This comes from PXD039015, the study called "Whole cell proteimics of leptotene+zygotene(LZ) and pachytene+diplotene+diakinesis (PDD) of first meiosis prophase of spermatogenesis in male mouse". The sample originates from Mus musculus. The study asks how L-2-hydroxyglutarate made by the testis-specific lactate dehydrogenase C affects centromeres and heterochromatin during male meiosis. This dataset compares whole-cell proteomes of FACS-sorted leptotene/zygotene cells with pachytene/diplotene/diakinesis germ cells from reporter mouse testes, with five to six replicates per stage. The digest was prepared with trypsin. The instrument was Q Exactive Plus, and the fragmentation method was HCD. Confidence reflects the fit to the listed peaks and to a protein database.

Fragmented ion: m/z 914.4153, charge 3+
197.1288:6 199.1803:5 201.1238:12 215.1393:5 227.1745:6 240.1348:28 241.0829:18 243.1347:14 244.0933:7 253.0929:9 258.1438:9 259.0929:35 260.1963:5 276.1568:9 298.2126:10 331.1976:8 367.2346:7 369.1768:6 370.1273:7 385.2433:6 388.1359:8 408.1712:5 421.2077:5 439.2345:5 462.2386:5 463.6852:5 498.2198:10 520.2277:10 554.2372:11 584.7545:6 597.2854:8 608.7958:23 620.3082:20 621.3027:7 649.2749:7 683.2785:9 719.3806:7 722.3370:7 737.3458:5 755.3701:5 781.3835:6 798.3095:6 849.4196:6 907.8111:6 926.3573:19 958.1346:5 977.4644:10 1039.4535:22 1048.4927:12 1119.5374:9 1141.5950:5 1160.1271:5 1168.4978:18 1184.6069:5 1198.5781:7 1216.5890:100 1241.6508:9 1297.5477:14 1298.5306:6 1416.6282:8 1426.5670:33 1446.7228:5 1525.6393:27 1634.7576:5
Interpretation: HDPGFEDQLEEEVPAAEEVGTWEK
Posterior probability: 0.99
Mods: none; Formula: C120H173N29O45; Calculated monoisotopic mass: 2740.2140 Da; Precursor error: +3.7 ppm; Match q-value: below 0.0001; From protein: MAGE family member A13 (Magea13, Q99PA7); Location: 7-30; Protein's organism: Mus musculus; Neutral mass: 2740.224 Da; Residues whose order the peaks leave open: H1-D2, P3-F5, G20-T21, E23-K24
Fragment matches: 197.1288 = internal-VP | 215.1393 = internal-LE-CO | 240.1348 = internal-PAA | 241.0829 = internal-EE-H2O | 243.1347 = internal-LE | 244.0933 = internal-DQ | 253.0929 = b2 | 258.1438 = y2-H2O | 259.0929 = internal-EE | 276.1568 = y2 | 369.1768 = internal-PAAE | 370.1273 = internal-EEE-H2O | 388.1359 = internal-EEE | 462.2386 = y3 | 463.6852 = b8++ | 498.2198 = internal-PAAEE | 520.2277 = b9++ | 554.2372 = b5 | 584.7545 = b10++ | 608.7958 = y11++ | 620.3082 = y5 | 649.2749 = b11++ | 683.2785 = b6 | 719.3806 = y6 | 798.3095 = b7 | 926.3573 = b8 | 977.4644 = y8 | 1039.4535 = b9 | 1048.4927 = y9 | 1119.5374 = y10 | 1168.4978 = b10 | 1198.5781 = y11-H2O | 1216.5890 = y11 | 1297.5477 = b11 | 1426.5670 = b12 | 1525.6393 = b13